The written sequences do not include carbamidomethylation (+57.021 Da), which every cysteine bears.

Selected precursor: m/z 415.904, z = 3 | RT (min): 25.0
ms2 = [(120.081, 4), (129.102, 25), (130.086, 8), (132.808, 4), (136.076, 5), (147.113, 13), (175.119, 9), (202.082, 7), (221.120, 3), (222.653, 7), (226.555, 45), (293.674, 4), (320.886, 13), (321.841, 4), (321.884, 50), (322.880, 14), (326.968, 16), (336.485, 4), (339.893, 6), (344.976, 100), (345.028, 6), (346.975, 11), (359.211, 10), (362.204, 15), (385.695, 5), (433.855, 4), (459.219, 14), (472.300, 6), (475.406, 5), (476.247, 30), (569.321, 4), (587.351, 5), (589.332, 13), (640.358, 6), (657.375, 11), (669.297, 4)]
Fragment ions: 147.113 = y1 +K, 362.204 = y4 +SGA, 476.247 = y5 +N, 589.332 = y6 +L, 359.211 = b3 +KMV, 472.300 = b4 +I, 293.674 = b5++ +N, 657.375 = b6 +A, 129.102 = y1-H2O, 130.086 = y1-NH3, 459.219 = y5-NH3
Best candidate: KMVINALNSGAK
Probability: 0.99
Modifications: none
Matched intensity: 30%
Cleavages seen: 7 of 11
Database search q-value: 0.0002
Neutral mass: 1244.690 Da
Residues the ladder does not order: K1-V3, S9-A11

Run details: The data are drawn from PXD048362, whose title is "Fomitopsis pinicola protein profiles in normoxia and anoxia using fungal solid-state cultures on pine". The sample is from Fomitopsis pinicola. Enzyme used for proteolysis: trypsin. Spectrometer: Orbitrap Exploris 480.